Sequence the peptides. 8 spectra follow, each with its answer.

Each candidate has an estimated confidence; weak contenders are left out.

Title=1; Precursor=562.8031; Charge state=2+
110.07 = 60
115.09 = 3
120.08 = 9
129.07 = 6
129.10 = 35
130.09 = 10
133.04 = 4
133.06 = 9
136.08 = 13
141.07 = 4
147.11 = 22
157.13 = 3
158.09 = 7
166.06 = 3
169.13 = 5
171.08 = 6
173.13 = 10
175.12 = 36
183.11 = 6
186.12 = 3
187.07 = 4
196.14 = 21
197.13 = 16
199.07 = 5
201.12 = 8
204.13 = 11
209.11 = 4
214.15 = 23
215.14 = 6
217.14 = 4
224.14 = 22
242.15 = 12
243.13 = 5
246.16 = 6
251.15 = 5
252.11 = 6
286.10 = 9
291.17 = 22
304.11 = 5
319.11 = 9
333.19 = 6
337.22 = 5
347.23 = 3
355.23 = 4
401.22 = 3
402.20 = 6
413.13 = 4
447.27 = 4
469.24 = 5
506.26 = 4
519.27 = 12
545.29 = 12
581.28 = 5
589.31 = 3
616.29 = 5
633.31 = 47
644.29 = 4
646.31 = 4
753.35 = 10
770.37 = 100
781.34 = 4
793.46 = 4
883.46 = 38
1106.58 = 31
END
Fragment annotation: [(110.07, "imm. H"), (133.04, "imm. C(cam)"), (158.09, "y1-NH3"), (175.12, "y1"), (214.15, "a2"), (224.14, "b2-H2O"), (242.15, "b2"), (246.16, "y2"), (251.15, "internal-IH"), (252.11, "internal-HN"), (337.22, "b3-H2O"), (355.23, "b3"), (519.27, "y4"), (589.31, "b5-NH3"), (616.29, "y5-NH3"), (633.31, "y5"), (753.35, "y6-NH3"), (770.37, "y6"), (883.46, "y7")]
Best hit: QLIHNC[+57.0215]IAR, near certain
Calculated monoisotopic mass: 1123.5920 Da
Measured neutral mass: 1123.592 Da

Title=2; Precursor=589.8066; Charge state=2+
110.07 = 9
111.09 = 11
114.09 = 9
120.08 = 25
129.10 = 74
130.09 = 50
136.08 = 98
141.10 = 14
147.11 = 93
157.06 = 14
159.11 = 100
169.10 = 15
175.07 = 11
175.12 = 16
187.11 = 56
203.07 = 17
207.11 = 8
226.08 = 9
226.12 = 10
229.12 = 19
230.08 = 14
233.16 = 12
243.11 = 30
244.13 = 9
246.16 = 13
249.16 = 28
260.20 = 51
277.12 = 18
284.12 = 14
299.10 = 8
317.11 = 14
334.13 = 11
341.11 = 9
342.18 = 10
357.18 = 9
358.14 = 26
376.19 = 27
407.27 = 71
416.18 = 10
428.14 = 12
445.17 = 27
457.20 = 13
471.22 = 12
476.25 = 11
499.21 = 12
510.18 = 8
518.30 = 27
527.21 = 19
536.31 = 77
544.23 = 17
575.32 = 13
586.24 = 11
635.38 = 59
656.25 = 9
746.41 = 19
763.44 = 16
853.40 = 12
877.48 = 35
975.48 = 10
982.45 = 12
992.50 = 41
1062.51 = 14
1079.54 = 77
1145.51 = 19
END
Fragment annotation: [(120.08, "imm. F"), (129.10, "y1-H2O"), (130.09, "y1-NH3"), (147.11, "y1"), (159.11, "a2"), (169.10, "b2-H2O"), (175.07, "internal-SD-CO"), (187.11, "b2"), (203.07, "internal-SD"), (229.12, "internal-VE"), (230.08, "internal-DN"), (243.11, "internal-NQ"), (260.20, "y2"), (277.12, "internal-EF"), (284.12, "b3-H2O"), (299.10, "internal-SDN-H2O"), (317.11, "internal-SDN"), (342.18, "internal-NQV"), (357.18, "internal-QVE"), (358.14, "internal-DNQ"), (376.19, "internal-VEF"), (407.27, "y3"), (416.18, "b4"), (445.17, "internal-SDNQ"), (457.20, "internal-DNQV"), (471.22, "internal-NQVE"), (518.30, "y4-H2O"), (527.21, "b5-NH3"), (536.31, "y4"), (544.23, "b5"), (635.38, "y5"), (746.41, "y6-NH3"), (763.44, "y6"), (877.48, "y7"), (975.48, "y8-NH3"), (992.50, "y8"), (1062.51, "y9-NH3"), (1079.54, "y9")]
Best hit: VSDNQVEFLK, near certain
Calculated monoisotopic mass: 1177.5979 Da
Measured neutral mass: 1177.599 Da

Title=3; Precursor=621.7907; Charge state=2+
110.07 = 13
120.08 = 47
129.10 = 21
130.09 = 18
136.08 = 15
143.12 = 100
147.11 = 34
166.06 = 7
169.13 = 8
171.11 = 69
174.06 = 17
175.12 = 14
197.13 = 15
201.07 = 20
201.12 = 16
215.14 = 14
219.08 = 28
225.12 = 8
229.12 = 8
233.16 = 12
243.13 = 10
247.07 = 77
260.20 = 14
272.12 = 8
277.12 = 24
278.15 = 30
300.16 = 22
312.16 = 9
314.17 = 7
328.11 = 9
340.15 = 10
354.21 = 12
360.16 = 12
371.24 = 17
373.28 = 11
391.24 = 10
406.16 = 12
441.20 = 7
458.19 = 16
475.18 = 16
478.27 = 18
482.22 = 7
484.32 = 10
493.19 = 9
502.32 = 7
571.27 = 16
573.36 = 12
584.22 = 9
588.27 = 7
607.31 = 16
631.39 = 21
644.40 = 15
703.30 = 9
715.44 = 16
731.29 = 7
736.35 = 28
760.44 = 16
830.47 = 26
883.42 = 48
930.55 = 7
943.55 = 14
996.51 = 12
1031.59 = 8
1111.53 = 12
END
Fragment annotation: [(120.08, "imm. F"), (129.10, "y1-H2O"), (130.09, "y1-NH3"), (147.11, "y1"), (219.08, "a2"), (247.07, "b2"), (278.15, "y2"), (360.16, "b3"), (391.24, "y3"), (406.16, "internal-FEE"), (478.27, "y4"), (493.19, "internal-FEES"), (607.31, "y5"), (736.35, "y6"), (883.42, "y7"), (996.51, "y8"), (1111.53, "y9")]
Best hit: MDIFEESIMK, near certain
Calculated monoisotopic mass: 1241.5672 Da
Measured neutral mass: 1241.567 Da

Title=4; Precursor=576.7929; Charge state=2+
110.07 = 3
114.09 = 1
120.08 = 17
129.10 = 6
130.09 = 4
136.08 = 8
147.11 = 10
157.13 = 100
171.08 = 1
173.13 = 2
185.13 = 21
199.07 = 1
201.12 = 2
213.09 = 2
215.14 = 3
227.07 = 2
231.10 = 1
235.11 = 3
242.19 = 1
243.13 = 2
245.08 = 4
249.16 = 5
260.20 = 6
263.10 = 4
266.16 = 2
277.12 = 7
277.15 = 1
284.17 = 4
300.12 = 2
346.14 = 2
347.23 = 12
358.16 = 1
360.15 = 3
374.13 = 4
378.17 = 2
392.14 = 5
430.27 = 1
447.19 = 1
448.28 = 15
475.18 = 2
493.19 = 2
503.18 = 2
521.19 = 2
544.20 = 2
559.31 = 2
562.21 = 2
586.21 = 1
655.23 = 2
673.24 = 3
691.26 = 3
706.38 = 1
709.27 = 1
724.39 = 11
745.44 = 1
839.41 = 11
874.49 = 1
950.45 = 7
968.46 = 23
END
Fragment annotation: [(120.08, "imm. F"), (129.10, "y1-H2O"), (130.09, "y1-NH3"), (147.11, "y1"), (157.13, "a2"), (173.13, "internal-SL-CO"), (185.13, "b2"), (201.12, "internal-SL"), (213.09, "internal-ET-H2O"), (215.14, "internal-IE-CO"), (227.07, "internal-ED-H2O"), (231.10, "internal-ET"), (235.11, "internal-DF-CO"), (242.19, "y2-H2O"), (243.13, "internal-IE"), (245.08, "internal-ED"), (260.20, "y2"), (263.10, "internal-DF"), (277.12, "internal-FE"), (347.23, "y3"), (358.16, "internal-IED"), (360.15, "internal-FET-H2O"), (374.13, "internal-EDF-H2O"), (378.17, "internal-FET"), (392.14, "internal-EDF"), (430.27, "y4-H2O"), (448.28, "y4"), (493.19, "internal-DFET"), (521.19, "internal-EDFE"), (559.31, "y5-H2O"), (706.38, "y6-H2O"), (724.39, "y6"), (839.41, "y7"), (950.45, "y8-H2O"), (968.46, "y8")]
Best hit: AIEDFETSLK, near certain
Calculated monoisotopic mass: 1151.5710 Da
Measured neutral mass: 1151.571 Da

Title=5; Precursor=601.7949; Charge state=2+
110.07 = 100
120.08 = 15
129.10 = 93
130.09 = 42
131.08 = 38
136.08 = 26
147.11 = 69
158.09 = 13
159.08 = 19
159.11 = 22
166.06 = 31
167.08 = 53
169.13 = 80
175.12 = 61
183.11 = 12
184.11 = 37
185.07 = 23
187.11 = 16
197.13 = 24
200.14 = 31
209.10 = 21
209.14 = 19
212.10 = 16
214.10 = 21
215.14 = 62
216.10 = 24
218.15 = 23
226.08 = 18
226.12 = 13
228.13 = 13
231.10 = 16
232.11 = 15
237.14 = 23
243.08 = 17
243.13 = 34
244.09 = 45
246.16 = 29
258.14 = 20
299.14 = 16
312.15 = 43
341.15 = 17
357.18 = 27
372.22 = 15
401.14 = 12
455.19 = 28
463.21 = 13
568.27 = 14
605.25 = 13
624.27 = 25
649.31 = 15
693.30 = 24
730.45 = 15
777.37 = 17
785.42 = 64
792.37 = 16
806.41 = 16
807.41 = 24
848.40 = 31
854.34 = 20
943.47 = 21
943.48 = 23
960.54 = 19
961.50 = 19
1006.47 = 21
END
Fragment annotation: [(129.10, "y1-H2O"), (130.09, "y1-NH3"), (147.11, "y1"), (200.14, "y2-H2O"), (218.15, "y2"), (232.11, "a2"), (243.08, "b2-NH3"), (401.14, "b4-NH3"), (785.42, "y7"), (854.34, "b8-H2O"), (943.48, "y9")]
Best hit: QMGTPNENIAK, very likely
Calculated monoisotopic mass: 1201.5761 Da
Measured neutral mass: 1201.575 Da

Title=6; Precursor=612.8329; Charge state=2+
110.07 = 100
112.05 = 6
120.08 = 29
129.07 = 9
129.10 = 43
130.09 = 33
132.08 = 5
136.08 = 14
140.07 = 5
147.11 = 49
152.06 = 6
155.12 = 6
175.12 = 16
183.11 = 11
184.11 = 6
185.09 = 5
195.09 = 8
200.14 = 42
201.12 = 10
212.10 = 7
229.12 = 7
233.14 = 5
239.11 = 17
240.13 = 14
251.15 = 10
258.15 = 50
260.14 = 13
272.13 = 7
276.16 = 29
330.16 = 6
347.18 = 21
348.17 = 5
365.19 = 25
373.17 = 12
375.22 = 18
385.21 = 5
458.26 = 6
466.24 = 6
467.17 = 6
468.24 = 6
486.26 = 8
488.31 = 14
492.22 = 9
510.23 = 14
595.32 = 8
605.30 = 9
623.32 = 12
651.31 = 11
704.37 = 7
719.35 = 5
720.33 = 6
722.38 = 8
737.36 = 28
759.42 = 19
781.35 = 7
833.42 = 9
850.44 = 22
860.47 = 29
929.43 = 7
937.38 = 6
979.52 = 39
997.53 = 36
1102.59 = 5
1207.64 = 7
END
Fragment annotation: [(110.07, "imm. H"), (129.10, "y1-H2O"), (130.09, "y1-NH3"), (147.11, "y1"), (200.14, "a2"), (201.12, "internal-DI-CO"), (229.12, "internal-DI"), (239.11, "internal-HT"), (251.15, "internal-LH"), (258.15, "y2-H2O"), (272.13, "internal-GVD"), (276.16, "y2"), (347.18, "b3-H2O"), (348.17, "b3-NH3"), (365.19, "b3"), (373.17, "internal-TGVD"), (375.22, "y3"), (385.21, "internal-GVDI"), (466.24, "b4"), (488.31, "y4"), (605.30, "b6-NH3"), (719.35, "b7-H2O"), (720.33, "b7-NH3"), (737.36, "b7"), (759.42, "y7"), (833.42, "b8-NH3"), (850.44, "b8"), (860.47, "y8"), (979.52, "y9-H2O"), (997.53, "y9")]
Best hit: NLHTGVDIVEK, near certain
Calculated monoisotopic mass: 1223.6510 Da
Measured neutral mass: 1223.651 Da

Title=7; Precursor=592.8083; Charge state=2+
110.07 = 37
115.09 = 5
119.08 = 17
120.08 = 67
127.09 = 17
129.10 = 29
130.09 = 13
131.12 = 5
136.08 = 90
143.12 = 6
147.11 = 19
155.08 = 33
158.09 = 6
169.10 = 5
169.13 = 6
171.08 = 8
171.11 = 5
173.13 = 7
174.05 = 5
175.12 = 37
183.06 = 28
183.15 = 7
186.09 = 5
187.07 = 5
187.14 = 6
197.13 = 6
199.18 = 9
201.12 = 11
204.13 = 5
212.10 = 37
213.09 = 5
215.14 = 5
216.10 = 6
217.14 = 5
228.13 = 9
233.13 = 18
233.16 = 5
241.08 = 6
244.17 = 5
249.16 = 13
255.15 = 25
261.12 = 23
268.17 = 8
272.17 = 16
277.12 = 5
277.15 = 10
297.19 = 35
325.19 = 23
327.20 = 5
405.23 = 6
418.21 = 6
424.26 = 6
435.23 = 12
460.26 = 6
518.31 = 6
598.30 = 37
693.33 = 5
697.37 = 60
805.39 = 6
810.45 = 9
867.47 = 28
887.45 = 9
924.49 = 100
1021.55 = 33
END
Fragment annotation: [(127.09, "internal-PG-CO"), (136.08, "imm. Y"), (143.12, "internal-GI-CO"), (155.08, "internal-PG"), (158.09, "y1-NH3"), (171.11, "internal-GI"), (175.12, "y1"), (212.10, "internal-PGG"), (228.13, "internal-GGI"), (233.13, "a2"), (255.15, "y2-NH3"), (272.17, "y2"), (325.19, "internal-PGGI"), (327.20, "internal-GGIV"), (418.21, "y3-NH3"), (424.26, "internal-PGGIV"), (435.23, "y3"), (598.30, "y4"), (697.37, "y5"), (810.45, "y6"), (867.47, "y7"), (924.49, "y8"), (1021.55, "y9")]
Best hit: YPGGIVYYPR, near certain
Calculated monoisotopic mass: 1183.6026 Da
Measured neutral mass: 1183.602 Da

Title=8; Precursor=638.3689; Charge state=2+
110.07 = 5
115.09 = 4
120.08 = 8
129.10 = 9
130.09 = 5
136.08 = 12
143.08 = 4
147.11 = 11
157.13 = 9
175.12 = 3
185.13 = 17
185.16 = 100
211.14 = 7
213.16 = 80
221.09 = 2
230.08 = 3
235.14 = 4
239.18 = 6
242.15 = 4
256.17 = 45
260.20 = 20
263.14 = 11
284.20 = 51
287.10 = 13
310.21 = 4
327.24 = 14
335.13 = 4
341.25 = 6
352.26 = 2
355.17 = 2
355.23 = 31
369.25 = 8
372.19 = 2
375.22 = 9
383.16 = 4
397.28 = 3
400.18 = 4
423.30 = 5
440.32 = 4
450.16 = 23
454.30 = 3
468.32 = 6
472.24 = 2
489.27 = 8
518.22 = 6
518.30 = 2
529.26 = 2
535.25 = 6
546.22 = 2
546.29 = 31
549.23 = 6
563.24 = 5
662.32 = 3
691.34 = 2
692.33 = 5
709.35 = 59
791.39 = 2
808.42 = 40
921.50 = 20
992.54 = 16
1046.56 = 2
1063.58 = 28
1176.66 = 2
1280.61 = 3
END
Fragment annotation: [(115.09, "internal-AA-CO"), (129.10, "y1-H2O"), (130.09, "y1-NH3"), (136.08, "imm. Y"), (143.08, "internal-AA"), (147.11, "y1"), (157.13, "internal-LA-CO"), (185.13, "internal-LA"), (185.16, "a2"), (213.16, "b2"), (221.09, "internal-YG"), (230.08, "internal-ND"), (235.14, "internal-VY-CO"), (256.17, "internal-LAA"), (260.20, "y2"), (263.14, "internal-VY"), (284.20, "b3"), (287.10, "internal-GND"), (327.24, "a4"), (335.13, "internal-YGN"), (355.23, "b4"), (369.25, "internal-LAAL"), (375.22, "y3"), (400.18, "internal-GNDL"), (440.32, "a5"), (450.16, "internal-YGND"), (468.32, "b5"), (472.24, "y4-NH3"), (489.27, "y4"), (529.26, "y5-NH3"), (546.29, "y5"), (691.34, "y6-H2O"), (692.33, "y6-NH3"), (709.35, "y6"), (791.39, "y7-NH3"), (808.42, "y7"), (921.50, "y8"), (992.54, "y9"), (1046.56, "y10-NH3"), (1063.58, "y10"), (1176.66, "y11")]
Best hit: VLAALVYGNDLK, near certain
Calculated monoisotopic mass: 1274.7234 Da
Measured neutral mass: 1274.723 Da

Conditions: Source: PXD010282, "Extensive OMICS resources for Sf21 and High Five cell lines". The study's record names Spodoptera frugiperda and Trichoplusia ni. Digested with trypsin. Fragment peaks have been charge-reduced to 1+ wherever their charge could be determined.